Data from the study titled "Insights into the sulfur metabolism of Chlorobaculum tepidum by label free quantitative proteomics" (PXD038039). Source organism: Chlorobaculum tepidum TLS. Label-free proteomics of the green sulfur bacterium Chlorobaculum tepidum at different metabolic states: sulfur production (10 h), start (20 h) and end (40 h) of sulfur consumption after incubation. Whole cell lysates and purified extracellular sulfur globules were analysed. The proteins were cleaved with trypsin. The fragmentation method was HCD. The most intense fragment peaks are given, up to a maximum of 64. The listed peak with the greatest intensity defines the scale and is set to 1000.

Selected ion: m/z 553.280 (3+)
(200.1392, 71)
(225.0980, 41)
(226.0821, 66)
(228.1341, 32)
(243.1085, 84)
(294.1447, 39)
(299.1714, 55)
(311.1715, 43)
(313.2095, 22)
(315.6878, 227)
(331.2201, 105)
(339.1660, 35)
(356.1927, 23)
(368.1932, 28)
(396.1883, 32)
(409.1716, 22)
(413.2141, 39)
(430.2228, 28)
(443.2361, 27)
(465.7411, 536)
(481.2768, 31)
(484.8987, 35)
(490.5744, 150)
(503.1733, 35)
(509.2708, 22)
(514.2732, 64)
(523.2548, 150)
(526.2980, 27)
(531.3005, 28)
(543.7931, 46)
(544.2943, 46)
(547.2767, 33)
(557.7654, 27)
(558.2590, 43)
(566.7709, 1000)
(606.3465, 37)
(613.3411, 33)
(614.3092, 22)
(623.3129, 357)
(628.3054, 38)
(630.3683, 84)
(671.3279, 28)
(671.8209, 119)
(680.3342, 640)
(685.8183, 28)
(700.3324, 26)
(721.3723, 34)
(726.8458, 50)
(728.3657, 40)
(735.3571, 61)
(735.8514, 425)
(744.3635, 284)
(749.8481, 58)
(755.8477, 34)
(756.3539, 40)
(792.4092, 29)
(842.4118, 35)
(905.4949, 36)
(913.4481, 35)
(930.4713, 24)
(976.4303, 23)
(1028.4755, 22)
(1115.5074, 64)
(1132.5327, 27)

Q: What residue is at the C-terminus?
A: R = arginine.

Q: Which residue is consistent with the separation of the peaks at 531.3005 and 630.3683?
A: The spacing of 99.0678 matches valine (V), whose residue mass is 99.0684.

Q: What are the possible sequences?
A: GLQNISDANDVAERR
Posterior probability: 0.99

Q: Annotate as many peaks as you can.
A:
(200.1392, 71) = internal NI-CO
(225.0980, 41) = none
(226.0821, 66) = none
(228.1341, 32) = internal NI
(243.1085, 84) = internal QN
(294.1447, 39) = none
(299.1714, 55) = b3
(311.1715, 43) = none
(313.2095, 22) = y2-H2O
(315.6878, 227) = y5²⁺
(331.2201, 105) = y2
(339.1660, 35) = none
(356.1927, 23) = internal LQN
(368.1932, 28) = none
(396.1883, 32) = b4-NH3
(409.1716, 22) = none
(413.2141, 39) = b4
(430.2228, 28) = y7²⁺
(443.2361, 27) = y3-NH3
(465.7411, 536) = y8²⁺
(481.2768, 31) = none
(484.8987, 35) = none
(490.5744, 150) = none
(503.1733, 35) = none
(509.2708, 22) = b5-NH3
(514.2732, 64) = y4-NH3
(523.2548, 150) = y9²⁺
(526.2980, 27) = b5
(531.3005, 28) = y4
(543.7931, 46) = none
(544.2943, 46) = none
(547.2767, 33) = prec-H2O³⁺
(557.7654, 27) = y10-H2O²⁺
(558.2590, 43) = y10-NH3²⁺
(566.7709, 1000) = y10²⁺
(606.3465, 37) = none
(613.3411, 33) = none
(614.3092, 22) = y11-H2O²⁺
(623.3129, 357) = y11²⁺
(628.3054, 38) = none
(630.3683, 84) = y5
(671.3279, 28) = y12-H2O²⁺
(671.8209, 119) = y12-NH3²⁺
(680.3342, 640) = y12²⁺
(685.8183, 28) = none
(700.3324, 26) = none
(721.3723, 34) = none
(726.8458, 50) = none
(728.3657, 40) = none
(735.3571, 61) = y13-H2O²⁺
(735.8514, 425) = y13-NH3²⁺
(744.3635, 284) = y13²⁺
(749.8481, 58) = none
(755.8477, 34) = none
(756.3539, 40) = none
(792.4092, 29) = none
(842.4118, 35) = y7-NH3
(905.4949, 36) = none
(913.4481, 35) = none
(930.4713, 24) = y8
(976.4303, 23) = none
(1028.4755, 22) = none
(1115.5074, 64) = y10-NH3
(1132.5327, 27) = y10
Probable co-eluting peptide: QALADTGLSTK (2+), giving 606.3465 (y6); 721.3723 (y7); 792.4092 (y8); 905.4949 (y9)